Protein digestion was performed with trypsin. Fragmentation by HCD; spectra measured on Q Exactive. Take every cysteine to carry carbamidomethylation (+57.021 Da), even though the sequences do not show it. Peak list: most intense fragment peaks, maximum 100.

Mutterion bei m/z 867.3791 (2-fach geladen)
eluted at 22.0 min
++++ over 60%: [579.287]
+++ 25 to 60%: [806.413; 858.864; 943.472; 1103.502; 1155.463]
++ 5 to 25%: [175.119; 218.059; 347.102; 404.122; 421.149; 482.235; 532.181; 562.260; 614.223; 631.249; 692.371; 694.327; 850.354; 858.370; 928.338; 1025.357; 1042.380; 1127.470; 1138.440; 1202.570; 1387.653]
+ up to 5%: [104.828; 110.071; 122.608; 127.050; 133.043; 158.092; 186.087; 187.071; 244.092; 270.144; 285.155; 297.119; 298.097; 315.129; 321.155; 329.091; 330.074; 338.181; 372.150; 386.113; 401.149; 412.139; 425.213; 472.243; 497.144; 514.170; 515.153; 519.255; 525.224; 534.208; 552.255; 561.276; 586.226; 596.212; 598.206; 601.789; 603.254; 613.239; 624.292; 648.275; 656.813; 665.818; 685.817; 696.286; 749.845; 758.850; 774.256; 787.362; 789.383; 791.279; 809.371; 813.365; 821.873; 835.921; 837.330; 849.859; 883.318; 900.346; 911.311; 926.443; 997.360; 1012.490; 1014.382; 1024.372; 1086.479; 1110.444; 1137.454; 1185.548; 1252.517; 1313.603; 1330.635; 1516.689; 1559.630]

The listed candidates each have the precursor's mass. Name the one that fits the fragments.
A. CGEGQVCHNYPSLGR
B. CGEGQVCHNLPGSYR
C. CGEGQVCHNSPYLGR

Answer: B, CGEGQVCHNLPGSYR. The counts of b and y ions that match are 25 for A, 31 for B and 25 for C.

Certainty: secure, 99%
Annotation: [(175.119, "y1"), (338.181, "y2"), (425.213, "y3"), (482.235, "y4"), (579.287, "y5"), (692.371, "y6"), (806.413, "y7"), (943.472, "y8"), (472.243, "y8++"), (1103.502, "y9"), (552.255, "y9++"), (1202.570, "y10"), (601.789, "y10++"), (1330.635, "y11"), (665.818, "y11++"), (1387.653, "y12"), (694.327, "y12++"), (1516.689, "y13"), (758.850, "y13++"), (787.362, "y14++"), (218.059, "b2"), (347.102, "b3"), (404.122, "b4"), (532.181, "b5"), (631.249, "b6"), (791.279, "b7"), (928.338, "b8"), (1042.380, "b9"), (1155.463, "b10"), (1252.517, "b11"), (1559.630, "b14"), (158.092, "y1-NH3"), (321.155, "y2-NH3"), (561.276, "y5-H2O"), (562.260, "y5-NH3"), (789.383, "y7-NH3"), (926.443, "y8-NH3"), (1086.479, "y9-NH3"), (1185.548, "y10-NH3"), (1313.603, "y11-NH3"), (656.813, "y11-H2O++"), (685.817, "y12-NH3++"), (749.845, "y13-H2O++"), (329.091, "b3-H2O"), (386.113, "b4-H2O"), (514.170, "b5-H2O"), (515.153, "b5-NH3"), (613.239, "b6-H2O"), (614.223, "b6-NH3"), (774.256, "b7-NH3"), (911.311, "b8-NH3"), (1024.372, "b9-H2O"), (1025.357, "b9-NH3"), (1137.454, "b10-H2O"), (1138.440, "b10-NH3"), (133.043, "a1"), (603.254, "a6"), (900.346, "a8"), (1014.382, "a9"), (1127.470, "a10"), (858.370, "precursor-H2O++"), (858.864, "precursor-NH3++"), (186.087, "int GQ"), (187.071, "int GE"), (244.092, "int GEG"), (285.155, "int GQV"), (297.119, "int EGQ-H2O"), (298.097, "int CH"), (315.129, "int EGQ"), (372.150, "int GEGQ"), (412.139, "int CHN"), (525.224, "int QVCH"), (110.071, "immonium H")]